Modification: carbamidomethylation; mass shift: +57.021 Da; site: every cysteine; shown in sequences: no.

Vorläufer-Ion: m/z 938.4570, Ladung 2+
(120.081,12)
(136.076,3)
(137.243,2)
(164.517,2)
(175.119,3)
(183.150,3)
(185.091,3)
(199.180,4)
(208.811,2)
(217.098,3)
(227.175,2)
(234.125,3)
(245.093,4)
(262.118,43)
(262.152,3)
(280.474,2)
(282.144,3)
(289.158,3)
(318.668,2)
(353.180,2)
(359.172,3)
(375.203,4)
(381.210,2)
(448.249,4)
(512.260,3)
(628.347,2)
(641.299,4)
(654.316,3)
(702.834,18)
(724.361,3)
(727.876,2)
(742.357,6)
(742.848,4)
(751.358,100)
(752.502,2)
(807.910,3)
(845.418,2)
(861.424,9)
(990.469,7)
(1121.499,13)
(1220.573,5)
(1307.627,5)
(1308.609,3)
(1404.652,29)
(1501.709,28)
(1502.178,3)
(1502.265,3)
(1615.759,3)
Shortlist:
1. FNLPPSVMEHFETATR, very strong
PTMs: none
Precursor mass error: +0.5 ppm
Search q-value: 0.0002
Precursor neutral mass: 1874.899 Da
Explained peaks:
y1 +R: 175.119
y4 +TAT: 448.249
y6 +FE: 724.361
y7 +H: 861.424
y8 +E: 990.469
y9 +M: 1121.499
y10 +V: 1220.573
y11 +S: 1307.627
y11++: 654.316
y12 +P: 1404.652
y12++: 702.834
y13 +P: 1501.709
y13++: 751.358
y14++ +L: 807.910
b2 +FN: 262.118
b3 +L: 375.203
y13-H2O++: 742.357
y13-NH3++: 742.848
b2-NH3: 245.093
b11-H2O++: 641.299
a2: 234.125
PS internal: 185.091
PPS internal: 282.144
PPSV internal: 381.210
immonium F: 120.081

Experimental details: Digestion: trypsin. The instrument in this experiment was Q Exactive HF.